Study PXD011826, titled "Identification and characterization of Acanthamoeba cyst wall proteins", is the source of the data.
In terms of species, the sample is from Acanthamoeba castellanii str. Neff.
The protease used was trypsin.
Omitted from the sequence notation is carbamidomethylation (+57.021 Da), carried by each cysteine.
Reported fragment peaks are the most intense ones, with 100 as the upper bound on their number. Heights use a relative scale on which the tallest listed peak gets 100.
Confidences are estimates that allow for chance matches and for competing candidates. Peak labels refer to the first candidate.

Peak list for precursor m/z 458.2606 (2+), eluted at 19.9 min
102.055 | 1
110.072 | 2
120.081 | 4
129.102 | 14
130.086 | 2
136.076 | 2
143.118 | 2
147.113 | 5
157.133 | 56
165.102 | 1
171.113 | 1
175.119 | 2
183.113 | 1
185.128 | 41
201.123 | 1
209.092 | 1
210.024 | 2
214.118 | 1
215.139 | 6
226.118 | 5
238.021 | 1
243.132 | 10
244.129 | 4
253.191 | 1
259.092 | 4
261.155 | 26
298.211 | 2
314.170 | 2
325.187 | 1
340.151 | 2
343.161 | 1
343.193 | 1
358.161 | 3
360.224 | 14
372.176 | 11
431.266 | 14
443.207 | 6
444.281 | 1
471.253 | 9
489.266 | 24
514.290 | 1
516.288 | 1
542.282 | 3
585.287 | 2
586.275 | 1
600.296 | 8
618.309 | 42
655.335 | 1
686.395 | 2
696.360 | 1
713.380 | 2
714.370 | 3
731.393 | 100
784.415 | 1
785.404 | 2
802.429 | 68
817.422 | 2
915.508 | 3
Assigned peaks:
y1 +K	147.113
y2 +N	261.155
y3 +V	360.224
y4 +E	489.266
y5 +E	618.309
y6 +L	731.393
y7 +A	802.429
b2 +LA	185.128
b3 +L	298.211
y1-H2O	129.102
y1-NH3	130.086
y2-NH3	244.129
y4-H2O	471.253
y5-H2O	600.296
y6-H2O	713.380
y6-NH3	714.370
y7-H2O	784.415
y7-NH3	785.404
a2	157.133
parent	915.508
int VN	214.118
int LE-CO	215.139
int LE	243.132
int EE	259.092
int ALE	314.170
int EEV-H2O	340.151
int EVN	343.161
int EEV	358.161
int LEE	372.176
immonium E	102.055
Ranking:
1. LALEEVNK: 99%
PTMs: none
Elemental formula: C40H70N10O14
Calculated mass: 914.5073 Da
Matched intensity: 88%
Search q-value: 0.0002
Source protein: Actin bundling protein (ACA1_260120, L8GG08)
Residues: 170-177
Residues whose order the peaks leave open: none